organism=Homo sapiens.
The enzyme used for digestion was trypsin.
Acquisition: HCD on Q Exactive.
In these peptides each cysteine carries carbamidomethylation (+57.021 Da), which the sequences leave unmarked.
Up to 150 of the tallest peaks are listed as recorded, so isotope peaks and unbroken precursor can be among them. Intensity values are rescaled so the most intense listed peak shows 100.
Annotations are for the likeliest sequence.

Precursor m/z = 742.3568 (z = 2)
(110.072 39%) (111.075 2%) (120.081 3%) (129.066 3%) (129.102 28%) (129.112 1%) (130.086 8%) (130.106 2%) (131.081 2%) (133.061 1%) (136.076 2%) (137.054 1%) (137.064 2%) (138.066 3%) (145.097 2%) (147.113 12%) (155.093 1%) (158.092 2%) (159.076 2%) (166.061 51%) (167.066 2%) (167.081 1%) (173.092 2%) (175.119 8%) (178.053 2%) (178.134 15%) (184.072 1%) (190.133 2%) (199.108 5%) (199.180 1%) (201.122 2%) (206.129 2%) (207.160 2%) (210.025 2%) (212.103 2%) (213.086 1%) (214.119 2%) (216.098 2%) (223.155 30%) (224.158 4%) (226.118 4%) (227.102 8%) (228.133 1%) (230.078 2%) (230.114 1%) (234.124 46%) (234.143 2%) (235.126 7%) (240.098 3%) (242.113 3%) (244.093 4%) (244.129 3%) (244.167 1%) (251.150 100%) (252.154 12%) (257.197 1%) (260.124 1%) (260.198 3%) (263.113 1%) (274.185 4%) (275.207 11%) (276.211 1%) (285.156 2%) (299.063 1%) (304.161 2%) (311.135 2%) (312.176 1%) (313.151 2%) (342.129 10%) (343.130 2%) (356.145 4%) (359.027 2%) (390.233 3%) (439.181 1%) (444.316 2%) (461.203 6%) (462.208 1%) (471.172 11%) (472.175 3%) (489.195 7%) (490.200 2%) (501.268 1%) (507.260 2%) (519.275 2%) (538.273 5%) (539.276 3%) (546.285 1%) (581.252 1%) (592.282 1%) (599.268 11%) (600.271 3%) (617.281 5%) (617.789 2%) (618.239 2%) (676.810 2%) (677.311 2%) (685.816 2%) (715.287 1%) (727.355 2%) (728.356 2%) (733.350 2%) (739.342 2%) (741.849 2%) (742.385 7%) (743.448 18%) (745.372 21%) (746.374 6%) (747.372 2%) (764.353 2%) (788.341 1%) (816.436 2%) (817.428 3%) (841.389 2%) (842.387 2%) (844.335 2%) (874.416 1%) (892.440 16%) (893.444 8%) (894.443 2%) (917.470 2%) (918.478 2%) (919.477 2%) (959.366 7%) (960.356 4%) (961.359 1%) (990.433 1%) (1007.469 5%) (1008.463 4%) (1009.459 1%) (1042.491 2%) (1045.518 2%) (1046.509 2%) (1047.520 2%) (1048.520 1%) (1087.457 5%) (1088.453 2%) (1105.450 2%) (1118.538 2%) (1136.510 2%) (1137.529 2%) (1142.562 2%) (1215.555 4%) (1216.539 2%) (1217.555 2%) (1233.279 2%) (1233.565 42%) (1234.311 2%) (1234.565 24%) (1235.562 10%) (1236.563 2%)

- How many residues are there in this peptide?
  12 residues in total.

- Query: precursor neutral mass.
  By the relation M = (m/z − 1.00728) × 2, M is 1482.699 Da.

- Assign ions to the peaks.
  147.113 -> y1 +K; 275.207 -> y2 +K; 390.233 -> y3 +D; 519.275 -> y4 +E; 745.372 -> y6 +PE; 892.440 -> y7 +F; 1007.469 -> y8 +D; 1136.510 -> y9 +E; 1233.565 -> y10 +P; 617.281 -> y10^2; 685.816 -> y11^2 +H; 251.150 -> b2 +LH; 739.342 -> b6; 129.102 -> y1-H2O; 130.086 -> y1-NH3; 257.197 -> y2-H2O; 501.268 -> y4-H2O; 727.355 -> y6-H2O; 990.433 -> y8-NH3; 1215.555 -> y10-H2O; 1216.539 -> y10-NH3; 676.810 -> y11-H2O^2; 223.155 -> a2; 733.350 -> p-H2O^2; 199.108 -> int PE-CO; 227.102 -> int PE; 244.129 -> int DK; 342.129 -> int PED; 356.145 -> int PEE; 471.172 -> int PEED; 489.195 -> int PEDF; 599.268 -> int PEEDK; 110.072 -> immonium H; 120.081 -> immonium F; 111.075 -> immonium H isotope; 130.106 -> y1-H2O isotope; 224.158 -> a2 isotope; 252.154 -> b2 isotope; 276.211 -> y2 isotope; 343.130 -> int PED isotope; 472.175 -> int PEED isotope; 490.200 -> int PEDF isotope; 600.271 -> int PEEDK isotope; 677.311 -> y11-H2O^2 isotope; 728.356 -> y6-H2O isotope; 746.374 -> y6 isotope; 747.372 -> y6 2nd isotope; 893.444 -> y7 isotope; 894.443 -> y7 2nd isotope; 1234.565 -> y10 isotope; 1235.562 -> y10 2nd isotope; 1236.563 -> y10 3rd isotope

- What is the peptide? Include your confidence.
  LHPEDFPEEDKK 99%

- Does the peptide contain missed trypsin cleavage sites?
  1 found, after K11.

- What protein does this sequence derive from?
  NADH dehydrogenase [ubiquinone] 1 subunit C2 (NDUFC2, O95298), residues 95 to 106.

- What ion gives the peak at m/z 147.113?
  m/z 147.113 is assigned as y1, that is, the last residue (K), charge 1+.